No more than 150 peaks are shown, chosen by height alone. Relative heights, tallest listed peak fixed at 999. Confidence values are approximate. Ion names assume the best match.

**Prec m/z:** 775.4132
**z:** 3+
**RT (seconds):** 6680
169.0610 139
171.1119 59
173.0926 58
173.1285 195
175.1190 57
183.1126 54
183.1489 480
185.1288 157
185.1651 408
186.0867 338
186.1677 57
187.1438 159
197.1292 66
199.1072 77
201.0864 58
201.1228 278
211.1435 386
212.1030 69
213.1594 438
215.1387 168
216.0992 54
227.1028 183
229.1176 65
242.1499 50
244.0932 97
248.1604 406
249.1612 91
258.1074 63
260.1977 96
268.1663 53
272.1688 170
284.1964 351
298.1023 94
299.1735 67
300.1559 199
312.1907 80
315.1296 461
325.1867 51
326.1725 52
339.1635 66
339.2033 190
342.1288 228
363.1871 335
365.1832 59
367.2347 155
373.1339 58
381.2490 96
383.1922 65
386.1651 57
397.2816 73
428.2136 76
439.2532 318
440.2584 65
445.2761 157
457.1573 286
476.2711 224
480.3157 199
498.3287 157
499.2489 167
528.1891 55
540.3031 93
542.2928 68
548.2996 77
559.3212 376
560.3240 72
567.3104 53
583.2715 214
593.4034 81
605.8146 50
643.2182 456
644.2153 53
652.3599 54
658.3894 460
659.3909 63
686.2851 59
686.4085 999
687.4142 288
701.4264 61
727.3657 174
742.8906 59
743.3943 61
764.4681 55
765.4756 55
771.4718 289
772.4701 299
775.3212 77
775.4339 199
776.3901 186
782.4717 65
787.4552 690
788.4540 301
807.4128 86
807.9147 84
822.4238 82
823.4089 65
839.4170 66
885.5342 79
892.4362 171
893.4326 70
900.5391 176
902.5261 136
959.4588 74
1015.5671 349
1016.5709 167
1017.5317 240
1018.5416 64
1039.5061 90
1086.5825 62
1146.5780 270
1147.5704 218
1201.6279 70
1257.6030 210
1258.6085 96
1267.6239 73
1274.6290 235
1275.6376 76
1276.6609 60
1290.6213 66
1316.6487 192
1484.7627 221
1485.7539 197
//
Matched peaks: y2 +IK 260.1977 | y4 +GQ 445.2761 | y5 +N 559.3212 | y6 +V 658.3894 | y7 +L 771.4718 | y8 +M 902.5261 | y9 +D 1017.5317 | y10 +E 1146.5780 | y11 +Q 1274.6290 | y13 +PI 1484.7627 | y13(2+) 742.8906 | b2 +AN 186.0867 | b3 +E 315.1296 | b4 +I 428.2136 | b5 +A 499.2489 | b7 +ID 727.3657 | y5-NH3 542.2928 | y11-NH3 1257.6030 | b2-NH3 169.0610 | b3-NH3 298.1023 | b8-H2O 822.4238 | b8-NH3 823.4089 | internal-GQI 299.1735 | internal-AID 300.1559 | internal-DLP 326.1725 | internal-PIQ 339.2033 | internal-QED 373.1339 | internal-IDLP 439.2532 | internal-PIQED 583.2715 | internal-IDLP iso1 440.2584 | y5 iso1 560.3240 | y6 iso1 659.3909 | y13(2+) iso1 743.3943 | y9 iso1 1018.5416 | y11-NH3 iso1 1258.6085 | y11 iso1 1275.6376 | y13 iso1 1485.7539
ID: ANEIAIDLPIQEDMLVNGQIK
Confidence: confident, 99%
Molecular formula: C101H170N26O34S
Calculated mass: 2323.2093 Da
Mass error: +3.6 ppm
Intensity explained: 32%
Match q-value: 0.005
Order taken from the database: A1-N2, I6-D7, P9-I10, G18-Q19, I20-K21
Looks chimeric with: VLALTIGNPEDDADITPLIDTK [z=3] - b2 213.1594 | y2 248.1604 | b3 284.1964 | y3 363.1871 | b4 397.2816 | y4 476.2711 | b5 498.3287 | y6 686.4085 | b8 782.4717 | y7 787.4552 | y8 900.5391 | y9 1015.5671 | y11 1201.6279 | y12 1316.6487

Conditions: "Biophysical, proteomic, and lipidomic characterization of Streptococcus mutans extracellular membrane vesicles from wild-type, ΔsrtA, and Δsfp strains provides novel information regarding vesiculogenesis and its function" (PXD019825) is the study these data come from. Sample from Streptococcus mutans serotype C. Streptococcus mutans wild type and deletion mutants of sortase A and the 4'-phosphopantetheinyl transferase Sfp were compared. These runs are the proteomes of cytoplasmic membrane preparations from each strain. The design tests how the gene deletions change the membrane proteome. The protein sample was treated with trypsin for digestion. The experiment used Q Exactive HF as its mass spectrometer.